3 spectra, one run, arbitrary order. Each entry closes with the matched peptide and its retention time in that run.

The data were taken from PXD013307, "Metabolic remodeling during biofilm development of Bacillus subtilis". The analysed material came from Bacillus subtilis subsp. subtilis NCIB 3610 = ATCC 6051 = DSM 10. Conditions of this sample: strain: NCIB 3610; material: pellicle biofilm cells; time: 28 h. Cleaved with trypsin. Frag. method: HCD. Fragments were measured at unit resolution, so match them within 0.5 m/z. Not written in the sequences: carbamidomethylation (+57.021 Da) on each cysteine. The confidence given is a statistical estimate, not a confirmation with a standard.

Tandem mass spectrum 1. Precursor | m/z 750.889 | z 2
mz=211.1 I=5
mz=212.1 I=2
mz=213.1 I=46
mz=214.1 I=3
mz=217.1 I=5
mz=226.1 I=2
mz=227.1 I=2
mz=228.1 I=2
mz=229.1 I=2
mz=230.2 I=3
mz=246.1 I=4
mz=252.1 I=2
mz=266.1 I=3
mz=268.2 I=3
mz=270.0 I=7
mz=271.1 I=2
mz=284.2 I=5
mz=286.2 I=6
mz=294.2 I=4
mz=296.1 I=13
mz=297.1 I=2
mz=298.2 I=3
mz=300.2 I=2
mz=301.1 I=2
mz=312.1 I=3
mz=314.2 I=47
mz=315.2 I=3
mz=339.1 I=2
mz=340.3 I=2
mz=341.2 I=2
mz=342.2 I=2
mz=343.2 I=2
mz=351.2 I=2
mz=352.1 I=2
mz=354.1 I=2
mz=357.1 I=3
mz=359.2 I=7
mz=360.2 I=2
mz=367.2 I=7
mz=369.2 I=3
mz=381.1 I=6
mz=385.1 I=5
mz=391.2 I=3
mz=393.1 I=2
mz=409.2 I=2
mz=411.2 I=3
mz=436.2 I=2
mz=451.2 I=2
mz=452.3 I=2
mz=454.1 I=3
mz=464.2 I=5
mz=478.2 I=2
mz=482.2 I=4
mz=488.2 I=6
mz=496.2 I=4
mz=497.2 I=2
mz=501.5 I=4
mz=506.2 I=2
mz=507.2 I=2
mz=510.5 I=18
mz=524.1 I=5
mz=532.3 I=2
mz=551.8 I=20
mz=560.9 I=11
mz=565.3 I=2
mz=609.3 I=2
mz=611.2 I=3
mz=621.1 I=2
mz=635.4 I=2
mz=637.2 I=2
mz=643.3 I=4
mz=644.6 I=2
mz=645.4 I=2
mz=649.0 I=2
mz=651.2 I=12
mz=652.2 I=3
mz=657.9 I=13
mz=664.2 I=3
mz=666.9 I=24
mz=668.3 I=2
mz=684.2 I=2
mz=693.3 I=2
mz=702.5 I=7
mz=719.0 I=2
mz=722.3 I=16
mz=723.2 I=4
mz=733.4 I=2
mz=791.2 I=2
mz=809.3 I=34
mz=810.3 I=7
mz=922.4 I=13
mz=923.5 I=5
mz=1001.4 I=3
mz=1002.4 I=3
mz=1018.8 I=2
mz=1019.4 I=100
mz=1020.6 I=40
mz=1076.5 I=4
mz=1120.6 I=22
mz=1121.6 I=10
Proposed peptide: PAPDTPLSAYELAR
Certainty: 99%
Peak assignments:
| m/z | ion |
|---|---|
| 246.1 | y2 |
| 266.1 | b3 |
| 342.2 | y3-NH3 |
| 359.2 | y3 |
| 360.2 | y3 M+1 |
| 381.1 | b4 |
| 454.1 | a5 |
| 464.2 | b5-H2O |
| 482.2 | b5 |
| 488.2 | y4 |
| 510.5 | y9(2+) |
| 551.8 | y10-H2O(2+) |
| 560.9 | y10(2+) |
| 651.2 | y5 |
| 652.2 | y5 M+1 |
| 657.9 | y12-H2O(2+) |
| 666.9 | y12(2+) |
| 722.3 | y6 |
| 723.2 | y6 M+1 |
| 809.3 | y7 |
| 810.3 | y7 M+1 |
| 922.4 | y8 |
| 923.5 | y8 M+1 |
| 1001.4 | y9-H2O |
| 1019.4 | y9 |
| 1020.6 | y9 M+1 |
| 1120.6 | y10 |
| 1121.6 | y10 M+1 |
Retention time: 41.6 min

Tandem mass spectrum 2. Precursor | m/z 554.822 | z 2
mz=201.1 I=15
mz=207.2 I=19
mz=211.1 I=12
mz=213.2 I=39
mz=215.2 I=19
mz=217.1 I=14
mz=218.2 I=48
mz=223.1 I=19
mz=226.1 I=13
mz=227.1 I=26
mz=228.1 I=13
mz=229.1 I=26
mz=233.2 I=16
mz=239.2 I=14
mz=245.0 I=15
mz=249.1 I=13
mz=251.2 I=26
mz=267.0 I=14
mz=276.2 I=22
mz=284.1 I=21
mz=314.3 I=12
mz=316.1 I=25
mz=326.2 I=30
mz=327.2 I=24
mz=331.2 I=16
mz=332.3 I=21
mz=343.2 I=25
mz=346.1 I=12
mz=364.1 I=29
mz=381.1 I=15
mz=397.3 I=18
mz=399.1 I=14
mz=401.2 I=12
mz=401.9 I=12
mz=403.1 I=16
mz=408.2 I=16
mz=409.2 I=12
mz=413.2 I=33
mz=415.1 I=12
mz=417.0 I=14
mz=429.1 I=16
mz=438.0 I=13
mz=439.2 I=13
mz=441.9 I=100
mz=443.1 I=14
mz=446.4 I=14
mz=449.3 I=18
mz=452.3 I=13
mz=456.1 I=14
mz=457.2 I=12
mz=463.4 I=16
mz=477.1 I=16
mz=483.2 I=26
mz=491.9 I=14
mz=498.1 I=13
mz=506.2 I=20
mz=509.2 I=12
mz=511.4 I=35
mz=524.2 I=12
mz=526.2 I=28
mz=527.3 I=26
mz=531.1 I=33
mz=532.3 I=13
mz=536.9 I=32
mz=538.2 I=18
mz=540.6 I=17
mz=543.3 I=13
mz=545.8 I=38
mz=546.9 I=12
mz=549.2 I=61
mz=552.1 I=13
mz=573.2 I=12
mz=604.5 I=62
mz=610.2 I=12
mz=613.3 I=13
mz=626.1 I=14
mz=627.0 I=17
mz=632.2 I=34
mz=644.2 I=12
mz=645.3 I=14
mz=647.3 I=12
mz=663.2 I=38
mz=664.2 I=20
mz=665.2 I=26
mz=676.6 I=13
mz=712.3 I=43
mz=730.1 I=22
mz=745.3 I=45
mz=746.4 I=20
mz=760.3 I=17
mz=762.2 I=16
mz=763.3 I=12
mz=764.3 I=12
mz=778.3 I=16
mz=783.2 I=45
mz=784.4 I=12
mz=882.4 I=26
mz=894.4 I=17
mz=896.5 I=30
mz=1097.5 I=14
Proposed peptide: PEHLTSLIAK
Certainty: 99%
Peak assignments:
| m/z | ion |
|---|---|
| 218.2 | y2 |
| 227.1 | b2 |
| 331.2 | y3 |
| 346.1 | b3-H2O |
| 364.1 | b3 |
| 441.9 | y8(2+) |
| 477.1 | b4 |
| 531.1 | y5 |
| 532.3 | y5 M+1 |
| 545.8 | p-H2O(2+) |
| 632.2 | y6 |
| 665.2 | b6 |
| 745.3 | y7 |
| 746.4 | y7 M+1 |
| 760.3 | b7-H2O |
| 778.3 | b7 |
| 882.4 | y8 |
Retention time: 37.3 min

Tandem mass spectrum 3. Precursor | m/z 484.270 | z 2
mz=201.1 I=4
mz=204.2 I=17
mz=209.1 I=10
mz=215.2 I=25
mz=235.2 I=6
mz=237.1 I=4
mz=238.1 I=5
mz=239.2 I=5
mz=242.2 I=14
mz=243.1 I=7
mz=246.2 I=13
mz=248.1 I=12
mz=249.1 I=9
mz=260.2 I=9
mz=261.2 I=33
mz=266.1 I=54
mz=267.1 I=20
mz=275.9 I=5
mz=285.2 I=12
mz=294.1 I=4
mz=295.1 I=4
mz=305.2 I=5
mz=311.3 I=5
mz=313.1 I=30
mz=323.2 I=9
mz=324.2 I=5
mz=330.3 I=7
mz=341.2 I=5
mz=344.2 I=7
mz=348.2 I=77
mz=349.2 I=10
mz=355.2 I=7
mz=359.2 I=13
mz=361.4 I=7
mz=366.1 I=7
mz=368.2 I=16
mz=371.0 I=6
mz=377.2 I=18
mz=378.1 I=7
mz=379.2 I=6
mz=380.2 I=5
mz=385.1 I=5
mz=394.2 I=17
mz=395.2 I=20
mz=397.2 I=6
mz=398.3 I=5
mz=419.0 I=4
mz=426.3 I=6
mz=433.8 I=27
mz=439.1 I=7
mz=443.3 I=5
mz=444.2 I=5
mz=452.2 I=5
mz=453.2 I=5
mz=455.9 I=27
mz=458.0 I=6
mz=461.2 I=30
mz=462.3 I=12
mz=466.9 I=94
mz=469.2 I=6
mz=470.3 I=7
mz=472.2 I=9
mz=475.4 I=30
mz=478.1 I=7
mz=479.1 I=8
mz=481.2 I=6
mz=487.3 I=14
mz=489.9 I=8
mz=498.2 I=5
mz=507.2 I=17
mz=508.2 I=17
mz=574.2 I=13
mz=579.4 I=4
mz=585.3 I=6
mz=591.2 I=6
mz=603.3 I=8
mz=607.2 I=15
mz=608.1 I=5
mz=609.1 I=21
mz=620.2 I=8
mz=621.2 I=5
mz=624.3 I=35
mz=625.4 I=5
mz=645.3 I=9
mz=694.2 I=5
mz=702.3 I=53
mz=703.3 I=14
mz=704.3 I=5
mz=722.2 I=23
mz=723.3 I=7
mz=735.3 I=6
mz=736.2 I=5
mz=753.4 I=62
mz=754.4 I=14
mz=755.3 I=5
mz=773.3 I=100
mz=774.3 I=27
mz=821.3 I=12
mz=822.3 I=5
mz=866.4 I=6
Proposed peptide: GHAGAIISGGK
Certainty: 99%
Peak assignments:
| m/z | ion |
|---|---|
| 204.2 | y2 |
| 238.1 | a3 |
| 248.1 | b3-H2O |
| 261.2 | y3 |
| 266.1 | b3 |
| 295.1 | a4 |
| 323.2 | b4 or y7(2+) |
| 348.2 | y4 |
| 394.2 | b5 |
| 443.3 | y5-H2O |
| 455.9 | y10(2+) |
| 461.2 | y5 |
| 462.3 | y5 M+1 |
| 475.4 | p-H2O(2+) |
| 507.2 | b6 |
| 574.2 | y6 |
| 645.3 | y7 |
| 702.3 | y8 |
| 703.3 | y8 M+1 |
| 773.3 | y9 |
| 774.3 | y9 M+1 |
| 821.3 | b10 |
| 822.3 | b10 M+1 |
Retention time: 21.6 min